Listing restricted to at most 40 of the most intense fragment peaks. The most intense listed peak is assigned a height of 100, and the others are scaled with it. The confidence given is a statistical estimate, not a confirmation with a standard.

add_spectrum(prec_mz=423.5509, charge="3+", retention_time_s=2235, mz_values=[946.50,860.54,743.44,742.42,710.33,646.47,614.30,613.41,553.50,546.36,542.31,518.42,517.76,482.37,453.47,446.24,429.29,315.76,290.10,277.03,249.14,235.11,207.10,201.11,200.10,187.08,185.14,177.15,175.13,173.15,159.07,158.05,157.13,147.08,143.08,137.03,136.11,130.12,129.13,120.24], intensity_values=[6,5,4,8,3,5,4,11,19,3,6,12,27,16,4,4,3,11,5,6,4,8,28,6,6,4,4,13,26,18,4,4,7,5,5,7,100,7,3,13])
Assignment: YAAGFEALRDR, probability 0.99
PTMs: none
Chemical formula: C56H85N17O17
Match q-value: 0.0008
Measured neutral mass: 1267.631 Da
Order not fixed by the main ion series: G4-E6
Identified fragments: y1 (175.13), y2 (290.10), y3 (446.24), y5^2 (315.76), y8^2 (482.37), y9^2 (517.76), y10^2 (553.50), b2 (235.11), b7 (710.33), y1-H2O (157.13), y3-NH3 (429.29), y4-NH3 (542.31), y5-NH3 (613.41), y6-NH3 (742.42), y8-NH3 (946.50), a2 (207.10), F immonium (120.24), Y immonium (136.11), y5-NH3 13C (614.30), y6-NH3 13C (743.44)

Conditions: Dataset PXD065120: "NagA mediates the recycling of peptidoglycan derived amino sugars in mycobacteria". Organism(s): Mycolicibacterium smegmatis. Whole-cell proteomics of Mycobacterium smegmatis wild type and a nagA deletion mutant grown in 7H9 medium to mid-exponential phase. The study asks how loss of the GlcNAc-6-P deacetylase NagA changes cell wall related protein abundance. The sample was digested using trypsin. MS/MS acquired on Orbitrap Fusion. Fragment masses are of low resolution, good to about 0.5 m/z.